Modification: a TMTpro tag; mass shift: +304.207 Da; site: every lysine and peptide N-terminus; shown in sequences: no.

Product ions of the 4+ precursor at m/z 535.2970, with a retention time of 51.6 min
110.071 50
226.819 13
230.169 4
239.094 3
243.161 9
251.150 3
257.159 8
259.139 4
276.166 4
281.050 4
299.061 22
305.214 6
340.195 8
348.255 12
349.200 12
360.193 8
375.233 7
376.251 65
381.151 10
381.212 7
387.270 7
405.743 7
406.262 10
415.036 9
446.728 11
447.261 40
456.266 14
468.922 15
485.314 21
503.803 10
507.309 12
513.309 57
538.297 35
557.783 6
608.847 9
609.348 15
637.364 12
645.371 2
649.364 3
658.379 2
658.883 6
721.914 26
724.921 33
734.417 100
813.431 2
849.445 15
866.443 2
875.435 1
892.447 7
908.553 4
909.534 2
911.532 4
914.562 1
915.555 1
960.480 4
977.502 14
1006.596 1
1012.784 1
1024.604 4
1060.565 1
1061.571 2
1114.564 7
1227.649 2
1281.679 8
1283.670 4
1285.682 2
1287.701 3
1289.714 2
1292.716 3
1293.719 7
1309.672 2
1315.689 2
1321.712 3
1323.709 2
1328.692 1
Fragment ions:
* 276.166 = y2
* 375.233 = y3
* 538.297 = y4
* 637.364 = y5
* 734.417 = y6
* 849.445 = y7
* 977.502 = y8
* 1114.564 = y9
* 557.783 = y9²⁺
* 1227.649 = y10
* 1328.692 = y11
* 813.431 = y14²⁺
* 376.251 = b1
* 513.309 = b2
* 257.159 = b2²⁺
* 349.200 = b4²⁺
* 405.743 = b5²⁺
* 911.532 = b6
* 456.266 = b6²⁺
* 1024.604 = b7
* 1289.714 = b9
* 645.371 = b9²⁺
* 468.922 = b10³⁺
* 259.139 = y2-NH3
* 960.480 = y8-NH3
* 340.195 = b4-H2O²⁺
* 447.261 = b6-H2O²⁺
* 1006.596 = b7-H2O
* 503.803 = b7-H2O²⁺
* 348.255 = a1
* 485.314 = a2
* 251.150 = int LH
* 360.193 = int PVY
* 381.151 = int HQD
* 649.364 = int PSLTLH
* 110.071 = Imm-H
* 305.214 = intact tag
Assignment: AHPSLTLHQDPVYVTR
Match probability: 99%
Could also be: none close
Theoretical neutral mass: 2137.1605 Da
Error: -0.7 ppm
Bond coverage: 13 of 15
Precursor neutral mass: 2137.159 Da
Order not shown by the fragments: P3-S4, T15-R16

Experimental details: Protease for the digest: trypsin. Measured on Orbitrap Fusion Lumos.